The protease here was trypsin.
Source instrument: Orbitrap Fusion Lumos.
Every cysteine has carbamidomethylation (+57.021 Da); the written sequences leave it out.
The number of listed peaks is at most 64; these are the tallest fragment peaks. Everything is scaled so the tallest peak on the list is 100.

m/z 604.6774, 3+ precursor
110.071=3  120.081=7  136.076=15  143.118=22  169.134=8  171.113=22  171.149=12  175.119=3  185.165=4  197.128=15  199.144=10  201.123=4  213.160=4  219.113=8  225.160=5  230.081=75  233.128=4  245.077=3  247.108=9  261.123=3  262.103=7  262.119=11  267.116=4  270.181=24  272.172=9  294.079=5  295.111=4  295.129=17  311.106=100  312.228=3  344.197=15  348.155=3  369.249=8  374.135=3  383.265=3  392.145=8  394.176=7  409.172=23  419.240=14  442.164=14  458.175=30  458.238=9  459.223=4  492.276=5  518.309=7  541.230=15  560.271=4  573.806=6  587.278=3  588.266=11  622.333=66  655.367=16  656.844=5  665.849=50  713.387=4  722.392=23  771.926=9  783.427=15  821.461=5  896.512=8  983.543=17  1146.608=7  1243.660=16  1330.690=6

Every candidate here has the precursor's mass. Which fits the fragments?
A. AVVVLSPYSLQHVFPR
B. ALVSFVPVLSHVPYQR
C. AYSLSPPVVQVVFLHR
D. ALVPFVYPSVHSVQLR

Option A: AVVVLSPYSLQHVFPR.

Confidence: 0.99
Fragment assignments: imm(H) at 110.071; imm(F) at 120.081; imm(Y) at 136.076; a2 at 143.118; b2 at 171.113; internal VV-CO at 171.149; y1 at 175.119; internal VL-CO at 185.165; internal VV at 199.144; internal LS at 201.123; internal VL at 213.160; internal PY-CO at 233.128; internal PY at 261.123; b3 at 270.181; y2 at 272.172; internal VVL at 312.228; internal VFP at 344.197; internal SPY at 348.155; b4 at 369.249; y3 at 419.240; y8²⁺ at 492.276; y4 at 518.309; y9²⁺ at 573.806; y10²⁺ at 622.333; y5 at 655.367; y11-H2O²⁺ at 656.844; y11²⁺ at 665.849; y12-H2O²⁺ at 713.387; y12²⁺ at 722.392; y13²⁺ at 771.926; y6 at 783.427; y14²⁺ at 821.461; y7 at 896.512; y8 at 983.543; y9 at 1146.608; y10 at 1243.660; y11 at 1330.690